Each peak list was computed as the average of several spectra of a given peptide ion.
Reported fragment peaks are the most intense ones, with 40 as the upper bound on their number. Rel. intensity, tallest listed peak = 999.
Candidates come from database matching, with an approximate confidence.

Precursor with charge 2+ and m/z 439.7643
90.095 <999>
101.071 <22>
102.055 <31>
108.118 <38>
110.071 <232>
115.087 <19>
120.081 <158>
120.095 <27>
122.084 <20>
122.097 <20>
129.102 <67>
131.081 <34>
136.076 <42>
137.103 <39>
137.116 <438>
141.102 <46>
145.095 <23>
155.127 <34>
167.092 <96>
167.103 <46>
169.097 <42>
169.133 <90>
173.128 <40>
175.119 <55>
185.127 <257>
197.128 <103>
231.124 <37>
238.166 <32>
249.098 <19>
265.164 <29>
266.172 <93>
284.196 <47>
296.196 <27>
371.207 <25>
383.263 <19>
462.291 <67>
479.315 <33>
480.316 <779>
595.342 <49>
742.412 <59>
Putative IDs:
1. K[Label:13C(6)15N(2)]FDPVVR[Label:13C(6)15N(4)] (confident)
PTMs: a heavy SILAC label on K1 and a heavy SILAC label on R7
Elemental formula: C28[13C]12H65N5[15N]6O10
Monoisotopic mass: 877.5141 Da
Intensity explained: 32%
Bond coverage: 4 of 6
Protein: Large ribosomal subunit protein bL33 (rpmG, P0A7N9)
Protein positions: 38-44
Order taken from the database: F2-D3
Fragment matches: {"F immonium": 120.081, "y1": 185.127, "b2-H2O": 266.172, "internal PVV": 296.196, "y3": 383.263, "y4": 480.316, "y6": 742.412}

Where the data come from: The sample analysed here came from Escherichia coli. Fragmentation technique: HCD.